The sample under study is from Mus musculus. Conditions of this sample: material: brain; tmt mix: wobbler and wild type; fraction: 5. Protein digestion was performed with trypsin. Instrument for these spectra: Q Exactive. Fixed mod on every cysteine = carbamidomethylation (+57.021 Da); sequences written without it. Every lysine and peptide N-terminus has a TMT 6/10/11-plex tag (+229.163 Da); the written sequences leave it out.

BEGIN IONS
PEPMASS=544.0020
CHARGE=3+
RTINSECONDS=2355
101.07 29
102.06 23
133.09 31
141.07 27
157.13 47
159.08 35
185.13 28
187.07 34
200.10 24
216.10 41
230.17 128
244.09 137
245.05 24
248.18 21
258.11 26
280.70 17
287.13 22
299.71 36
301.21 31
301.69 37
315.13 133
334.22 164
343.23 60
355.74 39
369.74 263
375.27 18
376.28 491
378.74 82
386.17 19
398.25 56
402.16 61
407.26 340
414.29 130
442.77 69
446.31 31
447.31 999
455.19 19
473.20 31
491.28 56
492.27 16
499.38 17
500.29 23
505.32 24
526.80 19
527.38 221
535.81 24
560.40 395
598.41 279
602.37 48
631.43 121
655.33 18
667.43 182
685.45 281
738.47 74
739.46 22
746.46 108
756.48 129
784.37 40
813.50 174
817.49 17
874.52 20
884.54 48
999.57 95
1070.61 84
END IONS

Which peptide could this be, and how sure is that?
ALIASAGADALAK
Confidence: 0.99
Other possibilities: nothing close

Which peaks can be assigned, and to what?
376.28 → y1
447.31 → y2
560.40 → y3
280.70 → y3(2+)
631.43 → y4
746.46 → y5
817.49 → y6
874.52 → y7
301.21 → b1
414.29 → b2
527.38 → b3
598.41 → b4
685.45 → b5
756.48 → b6
813.50 → b7
884.54 → b8
999.57 → b9
1070.61 → b10
667.43 → b5-H2O
738.47 → b6-H2O
499.38 → a3
141.07 → int. AS-H2O
157.13 → int. IA-CO
159.08 → int. AS
185.13 → int. IA
187.07 → int. AD
200.10 → int. AGA
216.10 → int. SAG
244.09 → int. GAD
258.11 → int. ADA
287.13 → int. ASAG
315.13 → int. AGAD
230.17 → tag ion